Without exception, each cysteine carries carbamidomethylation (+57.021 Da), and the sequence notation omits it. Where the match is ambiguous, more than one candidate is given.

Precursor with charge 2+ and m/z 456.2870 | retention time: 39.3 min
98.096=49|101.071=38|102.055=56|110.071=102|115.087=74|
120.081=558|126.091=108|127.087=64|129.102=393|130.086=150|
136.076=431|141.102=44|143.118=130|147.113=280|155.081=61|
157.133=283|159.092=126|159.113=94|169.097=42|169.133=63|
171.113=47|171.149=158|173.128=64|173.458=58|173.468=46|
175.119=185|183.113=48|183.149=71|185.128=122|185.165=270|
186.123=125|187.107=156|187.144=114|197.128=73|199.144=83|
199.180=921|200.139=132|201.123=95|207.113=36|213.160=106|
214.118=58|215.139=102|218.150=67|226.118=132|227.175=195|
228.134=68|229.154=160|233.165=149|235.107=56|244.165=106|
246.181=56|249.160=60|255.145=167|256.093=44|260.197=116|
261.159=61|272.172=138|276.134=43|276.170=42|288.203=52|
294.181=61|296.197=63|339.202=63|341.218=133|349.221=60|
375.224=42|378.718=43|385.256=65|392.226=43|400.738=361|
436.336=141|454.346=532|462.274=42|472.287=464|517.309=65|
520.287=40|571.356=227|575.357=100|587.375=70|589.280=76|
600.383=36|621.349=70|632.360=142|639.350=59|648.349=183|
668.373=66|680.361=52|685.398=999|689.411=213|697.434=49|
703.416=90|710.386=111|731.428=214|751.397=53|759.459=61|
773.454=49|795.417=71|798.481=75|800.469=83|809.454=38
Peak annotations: 175.119 = y1 +R, 272.172 = y2 +P, 385.256 = y3 +L, 472.287 = y4 +S, 571.356 = y5 +V, 685.398 = y6 +N, 798.481 = y7 +I, 227.175 = b2 +LI, 341.218 = b3 +N, 255.145 = y2-NH3, 228.134 = y4-NH3++, 668.373 = y6-NH3, 199.180 = a2
Suggested sequence: LINVSLPR (0.99)
Modified residues: none; Formula: C41H74N12O11; Calculated monoisotopic mass: 910.5600 Da; Mass error: -0.6 ppm; Bonds covered: 7 of 7; Neutral mass: 910.559 Da; Order not shown by the fragments: none
Probably mixed in: LPQILMAK/2 at m/z 457.28, with 147.113 = y1, 218.150 = y2, 339.202 = b3, 462.274 = y4, 575.357 = y5, 703.416 = y6, 800.469 = y7

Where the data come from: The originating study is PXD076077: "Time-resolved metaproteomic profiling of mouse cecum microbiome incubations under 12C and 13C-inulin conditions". Cecal microbial cells incubated anaerobically at 37 °C in 10-fold diluted Gifu medium with 4 g/l inulin or U-13C-inulin; proteins trypsin-digested; label-free DDA LC-MS/MS on Orbitrap Fusion. Digestion protease: trypsin. For these measurements the instrument was Orbitrap Fusion and fragmentation was done by HCD.